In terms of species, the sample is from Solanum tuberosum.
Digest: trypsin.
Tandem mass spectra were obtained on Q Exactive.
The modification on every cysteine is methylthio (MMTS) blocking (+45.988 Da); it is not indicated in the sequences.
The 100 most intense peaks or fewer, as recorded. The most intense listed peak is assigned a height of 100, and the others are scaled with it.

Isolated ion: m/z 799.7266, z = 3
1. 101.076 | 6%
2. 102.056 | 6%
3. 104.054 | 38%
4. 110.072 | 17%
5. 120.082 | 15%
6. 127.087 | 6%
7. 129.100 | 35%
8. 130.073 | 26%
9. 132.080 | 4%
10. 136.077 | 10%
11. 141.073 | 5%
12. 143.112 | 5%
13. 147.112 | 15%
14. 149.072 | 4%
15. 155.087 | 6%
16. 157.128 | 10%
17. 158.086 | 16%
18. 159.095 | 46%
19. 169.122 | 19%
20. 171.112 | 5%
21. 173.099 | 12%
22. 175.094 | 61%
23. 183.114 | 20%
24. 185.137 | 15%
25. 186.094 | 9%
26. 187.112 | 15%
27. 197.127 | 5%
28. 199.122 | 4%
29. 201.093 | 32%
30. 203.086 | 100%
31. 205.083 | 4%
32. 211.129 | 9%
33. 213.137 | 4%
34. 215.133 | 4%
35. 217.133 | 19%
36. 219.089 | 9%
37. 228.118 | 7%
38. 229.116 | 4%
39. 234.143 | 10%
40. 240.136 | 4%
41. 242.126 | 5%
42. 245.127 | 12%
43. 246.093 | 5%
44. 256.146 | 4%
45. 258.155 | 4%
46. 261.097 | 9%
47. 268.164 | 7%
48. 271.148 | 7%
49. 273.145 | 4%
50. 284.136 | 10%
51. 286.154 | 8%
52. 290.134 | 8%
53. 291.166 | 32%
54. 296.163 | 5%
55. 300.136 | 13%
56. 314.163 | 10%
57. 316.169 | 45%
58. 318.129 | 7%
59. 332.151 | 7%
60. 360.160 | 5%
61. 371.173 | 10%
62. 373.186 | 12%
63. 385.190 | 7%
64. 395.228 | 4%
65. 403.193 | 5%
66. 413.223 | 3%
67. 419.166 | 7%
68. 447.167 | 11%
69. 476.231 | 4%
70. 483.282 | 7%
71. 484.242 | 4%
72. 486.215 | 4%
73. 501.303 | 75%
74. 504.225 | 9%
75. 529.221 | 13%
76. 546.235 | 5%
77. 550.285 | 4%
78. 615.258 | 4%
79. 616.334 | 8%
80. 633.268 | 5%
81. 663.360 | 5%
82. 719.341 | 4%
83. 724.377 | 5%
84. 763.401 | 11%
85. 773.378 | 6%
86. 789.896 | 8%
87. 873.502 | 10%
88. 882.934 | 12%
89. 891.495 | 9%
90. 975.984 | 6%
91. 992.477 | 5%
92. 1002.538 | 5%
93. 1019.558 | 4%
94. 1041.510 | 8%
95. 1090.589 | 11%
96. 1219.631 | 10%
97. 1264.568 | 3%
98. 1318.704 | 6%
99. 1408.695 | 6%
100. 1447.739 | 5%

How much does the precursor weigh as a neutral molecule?
The expression (m/z − 1.00728) × 3 evaluates to 2396.158 Da.

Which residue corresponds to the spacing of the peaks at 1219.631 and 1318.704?
The separation is 99.073, consistent with valine (V) at residue mass 99.068.

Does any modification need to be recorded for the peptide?
None to report.

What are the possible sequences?
MAIMSVWMEVEAQKFDPIGSK (prob. 0.99)

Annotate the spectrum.
imm E = 102.056; imm M = 104.054; imm F = 120.082; y1 = 147.112; imm W = 159.095; a2 = 175.094; b2 = 203.086; y2 = 234.143; PIG internal = 268.164; y3 = 291.166; b3 = 316.169; MEV internal = 360.160; SVW internal = 373.186; WME internal = 447.167; y5 = 501.303; MSVW internal = 504.225; VWME internal = 546.235; y6 = 616.334; y13^2 = 724.377; y7 = 763.401; y14^2 = 789.896; y15^2 = 882.934; y8 = 891.495; y17^2 = 975.984; y9-NH3 = 1002.538; y9 = 1019.558; y18^2 = 1041.510; y10 = 1090.589; y11 = 1219.631; y12 = 1318.704; y13 = 1447.739

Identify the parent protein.
glutathione transferase (LOC102583107, M1B647), residues 93 to 113; number of other genes with the same peptide: 1.

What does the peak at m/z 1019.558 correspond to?
The m/z 1019.558 peak is y9, meaning the last 9 residues (QKFDPIGSK), charge 1+.